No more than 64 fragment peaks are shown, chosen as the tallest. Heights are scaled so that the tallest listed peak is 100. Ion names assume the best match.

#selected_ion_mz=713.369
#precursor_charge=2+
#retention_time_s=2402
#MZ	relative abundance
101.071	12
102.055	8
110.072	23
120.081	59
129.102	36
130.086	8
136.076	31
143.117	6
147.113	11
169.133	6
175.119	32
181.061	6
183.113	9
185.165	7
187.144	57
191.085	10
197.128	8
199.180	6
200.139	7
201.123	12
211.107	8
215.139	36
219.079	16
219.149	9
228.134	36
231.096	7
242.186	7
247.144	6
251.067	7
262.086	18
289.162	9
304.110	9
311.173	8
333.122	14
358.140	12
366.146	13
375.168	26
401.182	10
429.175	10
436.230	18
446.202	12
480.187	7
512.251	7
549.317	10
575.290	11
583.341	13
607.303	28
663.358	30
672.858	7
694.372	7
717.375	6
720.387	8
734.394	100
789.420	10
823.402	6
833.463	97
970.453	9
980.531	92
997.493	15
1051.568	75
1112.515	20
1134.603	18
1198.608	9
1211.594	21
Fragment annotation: {"120.081": "imm. F", "175.119": "y(1)", "191.085": "int M[Oxidation]A-CO", "200.139": "a(2)", "211.107": "b(2)-NH3", "219.079": "int M[Oxidation]A", "219.149": "int FV-CO", "228.134": "b(2)", "247.144": "int FV", "262.086": "int NM[Oxidation]", "289.162": "y(2)", "311.173": "b(3)-CH4SO", "333.122": "int NM[Oxidation]A", "358.140": "b(3)-NH3", "366.146": "int M[Oxidation]AF", "375.168": "b(3)", "436.230": "y(3)", "446.202": "b(4)", "549.317": "y(4)", "663.358": "y(5)", "717.375": "y(6)-NH3", "734.394": "y(6)", "833.463": "y(7)", "980.531": "y(8)", "1051.568": "y(9)", "1134.603": "y(10)-CH4SO", "1198.608": "y(10)"}
Shortlist: {"LNM[Oxidation]AFVANLFNR": 0.99}
Modifications: oxidation on M3
Elemental formula: C64H100N18O17S
Theoretical neutral mass: 1424.7235 Da
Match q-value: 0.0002
Protein: Plastin-2 (pdam_00000738, A0A3M6TVE8)
Residues: 356-367
Measured neutral mass: 1424.723 Da

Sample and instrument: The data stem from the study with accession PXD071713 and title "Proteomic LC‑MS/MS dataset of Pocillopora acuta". The sample was obtained from Pocillopora acuta. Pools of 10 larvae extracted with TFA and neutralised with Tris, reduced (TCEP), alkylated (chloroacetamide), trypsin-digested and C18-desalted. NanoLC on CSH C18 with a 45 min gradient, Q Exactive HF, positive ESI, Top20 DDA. Experimental condition: material: whole larvae (pool of 10); time: stage 4 settler. Protease used: trypsin. Instrument: Q Exactive HF (fragmentation by HCD).